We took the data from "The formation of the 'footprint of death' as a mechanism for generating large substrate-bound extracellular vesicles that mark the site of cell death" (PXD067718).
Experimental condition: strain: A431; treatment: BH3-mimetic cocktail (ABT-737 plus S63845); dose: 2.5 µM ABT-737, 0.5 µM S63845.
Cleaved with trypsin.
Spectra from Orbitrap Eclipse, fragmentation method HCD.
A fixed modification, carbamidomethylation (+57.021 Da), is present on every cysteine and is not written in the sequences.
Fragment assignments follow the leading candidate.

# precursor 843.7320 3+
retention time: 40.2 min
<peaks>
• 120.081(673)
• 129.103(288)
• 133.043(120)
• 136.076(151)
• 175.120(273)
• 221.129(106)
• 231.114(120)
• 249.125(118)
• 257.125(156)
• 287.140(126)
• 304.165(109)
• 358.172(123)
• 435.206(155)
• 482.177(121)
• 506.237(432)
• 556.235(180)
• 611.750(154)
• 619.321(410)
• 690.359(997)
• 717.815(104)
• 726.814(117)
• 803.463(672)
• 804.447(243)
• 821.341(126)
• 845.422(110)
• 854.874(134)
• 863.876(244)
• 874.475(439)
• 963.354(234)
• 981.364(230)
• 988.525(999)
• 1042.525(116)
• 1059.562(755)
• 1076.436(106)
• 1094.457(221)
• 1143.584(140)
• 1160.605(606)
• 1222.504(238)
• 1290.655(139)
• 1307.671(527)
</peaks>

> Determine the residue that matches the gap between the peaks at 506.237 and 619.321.
The distance between the peaks is 113.084, which fits the residue mass of leucine or isoleucine (L/I), 113.084.

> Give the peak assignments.
ion	m/z
y1	175.120
y2	304.165
y3	435.206
y4	506.237
y5	619.321
y6	690.359
y8	874.475
y9	988.525
y10	1059.562
y11	1160.605
y12	1307.671
b7	821.341
b8	981.364
b9	1094.457
b10	1222.504
b10++	611.750
b15++	863.876
y2-NH3	287.140
y10-NH3	1042.525
y11-NH3	1143.584
y12-NH3	1290.655
b8-H2O	963.354
b8-H2O++	482.177
b9-H2O	1076.436
b12-H2O++	726.814
b15-H2O++	854.874
int. FT-CO	221.129
int. FT-H2O	231.114
int. FT	249.125
int. ANA	257.125
int. TANA	358.172
F immonium	120.081
C(cam) immonium	133.043

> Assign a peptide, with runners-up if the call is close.
EGM[Oxidation]TKEECLQFTANALALAMER [99%]

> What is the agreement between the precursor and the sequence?
From the calculated m/z, 843.7309, an error of +1.3 ppm follows.

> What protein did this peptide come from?
Proteasome subunit beta type-6 (PSMB6, P28072), residues 179 to 200.